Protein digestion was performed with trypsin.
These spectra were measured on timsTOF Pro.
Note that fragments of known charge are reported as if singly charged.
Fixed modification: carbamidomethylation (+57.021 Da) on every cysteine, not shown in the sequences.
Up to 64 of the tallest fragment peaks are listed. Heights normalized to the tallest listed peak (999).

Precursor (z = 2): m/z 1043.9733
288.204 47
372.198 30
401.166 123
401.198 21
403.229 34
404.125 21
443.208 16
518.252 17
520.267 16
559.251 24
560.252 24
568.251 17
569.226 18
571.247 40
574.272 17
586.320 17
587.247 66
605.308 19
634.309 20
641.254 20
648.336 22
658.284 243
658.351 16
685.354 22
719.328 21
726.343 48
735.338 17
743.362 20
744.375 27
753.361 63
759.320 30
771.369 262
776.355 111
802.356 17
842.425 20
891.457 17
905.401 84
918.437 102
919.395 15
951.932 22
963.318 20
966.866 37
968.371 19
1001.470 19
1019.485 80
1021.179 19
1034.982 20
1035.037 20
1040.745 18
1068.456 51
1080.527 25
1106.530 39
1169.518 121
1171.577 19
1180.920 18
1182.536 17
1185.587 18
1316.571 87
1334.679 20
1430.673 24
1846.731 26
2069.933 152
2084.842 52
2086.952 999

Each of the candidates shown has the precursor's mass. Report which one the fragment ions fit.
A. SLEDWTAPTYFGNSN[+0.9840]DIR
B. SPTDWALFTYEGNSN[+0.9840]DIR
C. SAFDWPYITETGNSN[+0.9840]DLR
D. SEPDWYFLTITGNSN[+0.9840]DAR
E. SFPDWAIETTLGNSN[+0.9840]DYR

The answer is B. Count the b and y ions that match: 6 for A, 17 for B, 5 for C, 0 for D and 0 for E.

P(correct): 0.90
Could also be: SPTDWALFTYEGN[+0.9840]SNDIR - 0.05
Fragment ions under the best match: 288.20 y2+ | 401.17 b4+ | 403.23 y3+ | 518.25 y4+ | 559.25 a5+ | 569.23 b5-H2O+ | 587.25 b5+ | 658.28 b6+ | 719.33 y6+ | 753.36 b7-H2O+ | 759.32 y7-NH3+ | 771.37 b7+ | 776.36 y7+ | 905.40 y8+ | 918.44 b8+ | 951.93 y16++ | 1001.47 b9-H2O+ | 1019.49 b9+ | 1034.98 parent-H2O++ | 1068.46 y9+ | 1169.52 y10+ | 1182.54 b10+ | 1316.57 y11+ | 2086.95 parent+